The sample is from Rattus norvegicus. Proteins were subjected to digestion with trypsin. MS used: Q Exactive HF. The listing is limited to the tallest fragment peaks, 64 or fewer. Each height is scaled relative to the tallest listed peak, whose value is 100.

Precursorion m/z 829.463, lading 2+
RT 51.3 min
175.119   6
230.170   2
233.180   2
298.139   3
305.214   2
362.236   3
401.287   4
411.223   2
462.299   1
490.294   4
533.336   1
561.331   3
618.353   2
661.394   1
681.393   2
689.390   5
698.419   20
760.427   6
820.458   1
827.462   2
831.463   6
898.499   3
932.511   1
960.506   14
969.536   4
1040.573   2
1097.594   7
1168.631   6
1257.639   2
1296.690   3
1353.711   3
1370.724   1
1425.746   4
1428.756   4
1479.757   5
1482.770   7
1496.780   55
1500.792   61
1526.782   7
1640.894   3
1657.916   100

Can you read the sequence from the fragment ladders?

In neutral form, the 2+ precursor at m/z 829.463 has a mass of 1656.911 Da.

Stepping through the y ions from the C-terminus, beginning from water plus a proton (19.018):
y1 175.119: +156.101 = R
y3 401.287: +226.168 = tentatively L/I + L/I
y 698.419: +297.132 = residues left unassigned
y 827.462: +129.043 = E
y 898.499: +71.037 = A
y 969.536: +71.037 = A
y 1040.573: +71.037 = A
y 1097.594: +57.021 = G
y 1168.631: +71.037 = A
y 1296.690: +128.059 = Q
Last y ion to whole peptide (MH+): 361.23 = G with the terminal +304.21

b ions in order from the N-terminus, measured from a proton (1.007):
b1 362.236: +361.229 = G with the terminal +304.21
b2 490.294: +128.058 = Q
b3 561.331: +71.037 = A
b4 618.353: +57.022 = G
b5 689.390: +71.037 = A
b6 760.427: +71.037 = A
b7 831.463: +71.036 = A
b8 960.506: +129.043 = E
b 1257.639: +297.133 = residues left unassigned
b 1370.724: +113.085 = L/I
Last b ion to MH+ minus water: 269.18 = a gap consistent with L/I + R

Joining the ladders at b 1370.724 and y 175.119: 113.08 = L/I

Together the steps give (tmtpro)-GQAGAAAE[297.133]LLR, with each open stretch written as its mass. Any L could be I.

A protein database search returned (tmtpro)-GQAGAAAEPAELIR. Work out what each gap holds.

PAE accounts for the 297.133 gap (calc. 297.132).
Total: 1656.912 Da calculated, 1656.911 Da from the precursor.

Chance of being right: 99%
Fragment ions:
y1: 175.119
y3: 401.287
y6: 698.419
y7: 827.462
y8: 898.499
y9: 969.536
y10: 1040.573
y11: 1097.594
y12: 1168.631
y13: 1296.690
b1: 362.236
b2: 490.294
b3: 561.331
b4: 618.353
b5: 689.390
b6: 760.427
b7: 831.463
b8: 960.506
b11: 1257.639
b12: 1370.724
y6-NH3: 681.393
a2: 462.299
a3: 533.336
a5: 661.394
a8: 932.511
precursor-H2O++: 820.458
precursor: 1657.916
int. AEP: 298.139
int. PAEL: 411.223
cleaved tag: 305.214